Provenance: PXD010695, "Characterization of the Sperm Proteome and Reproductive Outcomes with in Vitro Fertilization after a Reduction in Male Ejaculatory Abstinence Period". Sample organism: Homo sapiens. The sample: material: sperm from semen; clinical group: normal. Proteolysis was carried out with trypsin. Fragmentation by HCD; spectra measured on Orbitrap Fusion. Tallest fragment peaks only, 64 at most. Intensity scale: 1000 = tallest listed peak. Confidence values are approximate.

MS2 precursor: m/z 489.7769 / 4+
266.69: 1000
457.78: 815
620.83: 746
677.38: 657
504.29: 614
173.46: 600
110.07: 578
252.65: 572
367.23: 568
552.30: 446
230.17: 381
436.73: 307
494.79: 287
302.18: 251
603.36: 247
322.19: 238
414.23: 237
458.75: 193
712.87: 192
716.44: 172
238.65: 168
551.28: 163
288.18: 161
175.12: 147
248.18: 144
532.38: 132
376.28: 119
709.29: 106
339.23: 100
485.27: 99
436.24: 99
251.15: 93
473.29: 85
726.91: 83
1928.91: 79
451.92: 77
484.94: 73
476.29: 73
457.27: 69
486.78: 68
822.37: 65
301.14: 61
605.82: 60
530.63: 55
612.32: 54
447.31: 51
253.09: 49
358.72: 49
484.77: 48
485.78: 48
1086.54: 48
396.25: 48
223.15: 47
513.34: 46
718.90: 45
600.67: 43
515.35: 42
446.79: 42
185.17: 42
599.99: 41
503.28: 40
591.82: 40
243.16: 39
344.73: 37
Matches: {"(+229.16)-HHVLHDQNVDK(+229.16)R": 0.99}
PTMs: a TMT 6/10/11-plex tag on the N-terminus and a TMT 6/10/11-plex tag on K11
Molecular formula: C79[13C]8H140N26[15N]2O23
Error: -3.6 ppm
Share of listed intensity explained: 68%
Species: Homo sapiens
Residues the ladder does not order: Q7-N8, V9-D10
Peaks accounted for: 266.69: y2++, 620.83: y8++, 677.38: y9++, 504.29: b2, 110.07: imm(H), 252.65: b2++, 367.23: b1, 552.30: y7++, 230.17: whole tag, 494.79: y6++, 302.18: b3++, 603.36: b3, 414.23: y8+++, 712.87: b10++, 716.44: b4, 175.12: y1, 532.38: y2, 339.23: a1, 485.27: precursor-H2O++++, 251.15: int LH, 473.29: int DK(+229.16), 726.91: y10++, 451.92: y9+++, 484.94: y10+++, 476.29: a2, 605.82: b8++, 530.63: y11+++, 612.32: y8-NH3++, 253.09: int HD, 358.72: b4++, 484.77: b6++, 485.78: y6-H2O++, 223.15: int LH-CO, 515.35: y2-NH3